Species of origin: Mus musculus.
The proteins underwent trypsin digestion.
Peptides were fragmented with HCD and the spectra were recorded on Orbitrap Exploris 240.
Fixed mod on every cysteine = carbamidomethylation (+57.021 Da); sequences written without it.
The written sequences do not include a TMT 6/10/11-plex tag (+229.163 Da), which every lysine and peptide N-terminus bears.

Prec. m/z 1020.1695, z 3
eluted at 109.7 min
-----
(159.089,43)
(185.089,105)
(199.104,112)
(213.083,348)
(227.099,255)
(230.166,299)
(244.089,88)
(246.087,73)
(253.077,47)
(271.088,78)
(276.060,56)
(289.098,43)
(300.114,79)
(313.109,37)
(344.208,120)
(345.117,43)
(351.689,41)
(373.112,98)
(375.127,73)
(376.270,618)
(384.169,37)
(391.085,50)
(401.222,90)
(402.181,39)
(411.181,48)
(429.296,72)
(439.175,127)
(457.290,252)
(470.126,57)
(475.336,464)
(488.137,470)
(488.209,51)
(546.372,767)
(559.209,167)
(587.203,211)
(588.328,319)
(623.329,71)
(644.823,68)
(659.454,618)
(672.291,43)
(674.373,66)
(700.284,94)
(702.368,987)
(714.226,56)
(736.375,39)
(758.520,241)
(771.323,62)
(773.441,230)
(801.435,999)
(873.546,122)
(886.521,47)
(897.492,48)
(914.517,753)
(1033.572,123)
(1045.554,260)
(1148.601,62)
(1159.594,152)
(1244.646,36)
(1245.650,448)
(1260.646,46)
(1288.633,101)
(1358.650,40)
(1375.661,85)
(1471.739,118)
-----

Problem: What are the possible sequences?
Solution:
  NLMNVLMNESPDPEPDCDVLAVK (confidence 99%)

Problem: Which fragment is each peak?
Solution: b5 at 801.435, b4 at 702.368, y3 at 546.372, b6 at 914.517, y1 at 376.270, y4 at 659.454, internal-PDCD at 488.137, y2 at 475.336, y9 at 1245.650, internal-PD at 213.083, b3 at 588.328, tag ion at 230.166, b7 at 1045.554, internal-PE at 227.099, b2 at 457.290, y5 at 758.520, a5 at 773.441, internal-PDCDV at 587.203, b8 at 1159.594, internal-PDPE at 439.175, y7 at 1033.572, y6 at 873.546, b1 at 344.208, y11 at 1471.739, internal-PE-CO at 199.104, internal-SP at 185.089, b9 at 1288.633, internal-PDC at 373.112, internal-PDCDVL at 700.284, internal-NE at 244.089, b10 at 1375.661, internal-SPD at 300.114, internal-MNE at 375.127, internal-MN at 246.087, a2 at 429.296, y9^2 at 623.329, a4 at 674.373, y8 at 1148.601, internal-DC at 276.060, internal-PEPDCD at 714.226, internal-LMNE at 488.209, internal-DCD at 391.085, b6-NH3 at 897.492, a6 at 886.521, a9 at 1260.646, b10-NH3 at 1358.650, y11^2 at 736.375

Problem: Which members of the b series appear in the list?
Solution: b1, b2, b3, b4, b5, b6, b7, b8, b9 and b10.